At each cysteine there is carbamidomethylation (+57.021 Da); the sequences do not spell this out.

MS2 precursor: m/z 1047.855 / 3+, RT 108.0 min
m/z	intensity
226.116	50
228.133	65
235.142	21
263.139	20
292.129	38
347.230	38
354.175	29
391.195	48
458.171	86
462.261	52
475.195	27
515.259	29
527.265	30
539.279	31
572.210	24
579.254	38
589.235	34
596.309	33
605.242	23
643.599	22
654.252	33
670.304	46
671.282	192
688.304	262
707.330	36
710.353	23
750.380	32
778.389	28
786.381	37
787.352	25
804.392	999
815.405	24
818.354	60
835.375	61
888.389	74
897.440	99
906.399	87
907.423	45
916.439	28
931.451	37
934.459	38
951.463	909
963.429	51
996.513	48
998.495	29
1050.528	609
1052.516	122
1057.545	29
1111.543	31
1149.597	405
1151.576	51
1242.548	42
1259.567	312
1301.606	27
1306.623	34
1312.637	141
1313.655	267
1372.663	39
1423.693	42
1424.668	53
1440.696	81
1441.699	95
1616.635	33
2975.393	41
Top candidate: AGTNMNVFAGPQALETVQYVVFPNMDSLK
Confidence in the match: 99%
Formula: C140H217N35O43S2
Bonds covered: 17 of 28
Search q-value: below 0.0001
Source protein: DUF1760-domain-containing protein (SMACR_06706, A0A8S8ZS71)
Residues: 532-560
Taxon: Sordaria macrospora
Explained peaks: {"int PQ": 226.116, "int VQ": 228.133, "int YV-CO": 235.142, "int YV": 263.139, "int QY": 292.129, "y3": 347.230, "y6(2+)": 354.175, "int VQY": 391.195, "b5-NH3": 458.171, "y4": 462.261, "b5": 475.195, "int PQALE": 539.279, "b6-NH3": 572.210, "b6": 589.235, "b7-H2O": 670.304, "b7-NH3": 671.282, "b7": 688.304, "y6": 707.330, "y7-H2O": 786.381, "y7-NH3": 787.352, "y7": 804.392, "b8-NH3": 818.354, "b8": 835.375, "b9-H2O": 888.389, "b9": 906.399, "y8": 951.463, "b10": 963.429, "y9": 1050.528, "y10": 1149.597, "b13-NH3": 1242.548, "b13": 1259.567, "y11": 1312.637, "b14": 1372.663, "y12-NH3": 1423.693, "y12": 1440.696, "y12+i": 1441.699}

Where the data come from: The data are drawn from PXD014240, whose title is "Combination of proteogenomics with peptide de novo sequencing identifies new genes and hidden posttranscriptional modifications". Organism(s): Sordaria macrospora. Recorded for this sample: strain: R19027 (wild type); genotype: wild type; genome: PRJNA391581; material: mycelium; time: 7 days; medium: BMM liquid medium; method: trypsin digestion, pH 8. Proteolysis: trypsin.